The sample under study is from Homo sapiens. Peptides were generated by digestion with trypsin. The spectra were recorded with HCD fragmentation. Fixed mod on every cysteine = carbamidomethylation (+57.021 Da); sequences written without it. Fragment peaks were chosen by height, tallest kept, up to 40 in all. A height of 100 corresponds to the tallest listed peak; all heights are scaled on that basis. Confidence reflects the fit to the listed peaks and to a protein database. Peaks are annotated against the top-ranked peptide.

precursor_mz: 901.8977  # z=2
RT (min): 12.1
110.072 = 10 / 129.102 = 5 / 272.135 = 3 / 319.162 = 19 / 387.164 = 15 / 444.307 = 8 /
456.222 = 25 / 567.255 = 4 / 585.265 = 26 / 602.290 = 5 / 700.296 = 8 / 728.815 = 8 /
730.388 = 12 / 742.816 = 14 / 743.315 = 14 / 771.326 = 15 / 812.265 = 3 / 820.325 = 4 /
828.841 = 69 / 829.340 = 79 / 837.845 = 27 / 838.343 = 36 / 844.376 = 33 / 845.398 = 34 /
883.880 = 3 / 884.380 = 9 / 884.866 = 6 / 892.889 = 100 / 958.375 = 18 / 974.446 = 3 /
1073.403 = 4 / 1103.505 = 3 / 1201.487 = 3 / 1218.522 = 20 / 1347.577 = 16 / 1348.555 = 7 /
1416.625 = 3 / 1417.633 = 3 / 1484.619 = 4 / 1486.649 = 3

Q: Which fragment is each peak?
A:
- immonium H, 110.07
- y1-H2O+, 129.10
- b2+, 272.14
- y3+, 319.16
- b3+, 387.16
- y4+, 456.22
- y5-H2O+, 567.26
- y5+, 585.27
- b5+, 602.29
- y6+, 700.30
- b6+, 730.39
- b12++, 742.82
- b12++ isotope, 743.32
- b13++, 771.33
- b14-NH3++, 820.33
- b14++, 828.84
- y7+, 829.34
- y14++, 844.38
- b7+, 845.40
- p-H2O++, 892.89
- y8+, 958.38
- b8+, 974.45
- y9+, 1073.40
- b9+, 1103.51
- y10+, 1201.49
- b10+, 1218.52
- b11+, 1347.58
- y12+, 1416.63
- y12+ isotope, 1417.63
- b12+, 1484.62

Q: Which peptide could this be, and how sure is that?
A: DRDSKKDEEDEHGDK 0.99

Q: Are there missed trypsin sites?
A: It contains 3, located after R2, K5 and K6.

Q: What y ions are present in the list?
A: y3, y4, y5, y6, y7, y8, y9, y10, y12 and y14.

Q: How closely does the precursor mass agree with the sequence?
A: The calculated m/z equals 901.8930; accordingly, the error equals +5.2 ppm.

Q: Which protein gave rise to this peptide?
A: Probable ATP-dependent RNA helicase DDX23 (DDX23, Q9BUQ8), residues 121 to 135.